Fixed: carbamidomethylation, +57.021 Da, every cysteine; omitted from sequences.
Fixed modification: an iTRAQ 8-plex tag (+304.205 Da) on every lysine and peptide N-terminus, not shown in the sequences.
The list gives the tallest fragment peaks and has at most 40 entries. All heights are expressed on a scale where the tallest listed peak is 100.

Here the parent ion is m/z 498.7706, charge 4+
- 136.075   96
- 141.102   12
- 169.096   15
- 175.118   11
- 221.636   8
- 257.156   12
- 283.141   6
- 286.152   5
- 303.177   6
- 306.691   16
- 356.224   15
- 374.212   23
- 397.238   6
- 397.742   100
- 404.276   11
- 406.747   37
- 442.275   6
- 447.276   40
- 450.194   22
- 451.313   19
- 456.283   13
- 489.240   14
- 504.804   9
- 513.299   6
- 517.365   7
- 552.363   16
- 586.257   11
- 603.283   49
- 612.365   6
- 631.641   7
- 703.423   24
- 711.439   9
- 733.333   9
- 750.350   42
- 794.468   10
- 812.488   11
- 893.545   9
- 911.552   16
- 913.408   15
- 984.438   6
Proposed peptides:
- HAVVTVPAYFNDAQR, very strong, 99%
Matched intensity: 85%; Cleavages seen: 14 of 14; Order not shown by the fragments: none
Fragment annotation:
- 136.075   96 [Imm-Y]
- 141.102   12 [internal-PA-CO]
- 169.096   15 [internal-PA]
- 175.118   11 [y1]
- 221.636   8 [b1++]
- 257.156   12 [b2++]
- 283.141   6 [n/a]
- 286.152   5 [y2-NH3]
- 303.177   6 [y2]
- 306.691   16 [b3++]
- 356.224   15 [b4++]
- 374.212   23 [y3]
- 397.238   6 [internal-VTVP]
- 397.742   100 [b5-H2O++]
- 404.276   11 [n/a]
- 406.747   37 [b5++]
- 442.275   6 [b1]
- 447.276   40 [b6-H2O++]
- 450.194   22 [n/a]
- 451.313   19 [n/a]
- 456.283   13 [b6++]
- 489.240   14 [y4]
- 504.804   9 [b7++]
- 513.299   6 [b2]
- 517.365   7 [n/a]
- 552.363   16 [n/a]
- 586.257   11 [y5-NH3]
- 603.283   49 [y5]
- 612.365   6 [b3]
- 631.641   7 [n/a]
- 703.423   24 [n/a]
- 711.439   9 [b4]
- 733.333   9 [y6-NH3]
- 750.350   42 [y6]
- 794.468   10 [b5-H2O]
- 812.488   11 [b5]
- 893.545   9 [b6-H2O]
- 911.552   16 [b6]
- 913.408   15 [y7]
- 984.438   6 [y8]

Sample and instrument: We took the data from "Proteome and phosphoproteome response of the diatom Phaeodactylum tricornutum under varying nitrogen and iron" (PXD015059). Organism(s): Phaeodactylum tricornutum. The sample: material: cells; fraction: fraction 2. These spectra were measured on LTQ Orbitrap Velos.